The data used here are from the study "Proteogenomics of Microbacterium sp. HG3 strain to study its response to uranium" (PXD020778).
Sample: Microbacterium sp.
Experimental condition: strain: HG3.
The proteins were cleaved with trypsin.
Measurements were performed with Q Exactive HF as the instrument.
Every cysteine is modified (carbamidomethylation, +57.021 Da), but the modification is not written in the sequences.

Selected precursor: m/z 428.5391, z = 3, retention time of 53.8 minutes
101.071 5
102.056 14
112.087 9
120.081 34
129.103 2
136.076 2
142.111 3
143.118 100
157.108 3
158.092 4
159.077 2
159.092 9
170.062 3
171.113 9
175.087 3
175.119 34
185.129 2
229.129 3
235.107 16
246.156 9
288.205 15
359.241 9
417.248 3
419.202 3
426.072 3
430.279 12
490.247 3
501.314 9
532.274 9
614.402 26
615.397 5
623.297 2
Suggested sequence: DFRFGEDELR
Match probability: 0.99
Modifications: none; Calculated mass: 1282.5942 Da; Precursor error: +1.0 ppm; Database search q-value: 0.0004; From protein: Nicotinate phosphoribosyltransferase (DC432_04615, A0A2T7WT56); Residues: 60-69; Stretches of unproven order: D1-R3, F4-G5
Labelled peaks:
101.071 5 ?
102.056 14 immonium E
112.087 9 immonium R-NH3
120.081 34 immonium F
129.103 2 ?
136.076 2 ?
142.111 3 ?
143.118 100 ?
157.108 3 y1-H2O+
158.092 4 y1-NH3+
159.077 2 ?
159.092 9 ?
170.062 3 ?
171.113 9 ?
175.087 3 ?
175.119 34 y1+
185.129 2 ?
229.129 3 ?
235.107 16 a2+
246.156 9 ?
288.205 15 y2+
359.241 9 ?
417.248 3 y3+
419.202 3 b3+
426.072 3 ?
430.279 12 ?
490.247 3 ?
501.314 9 ?
532.274 9 y4+
614.402 26 ?
615.397 5 ?
623.297 2 b5+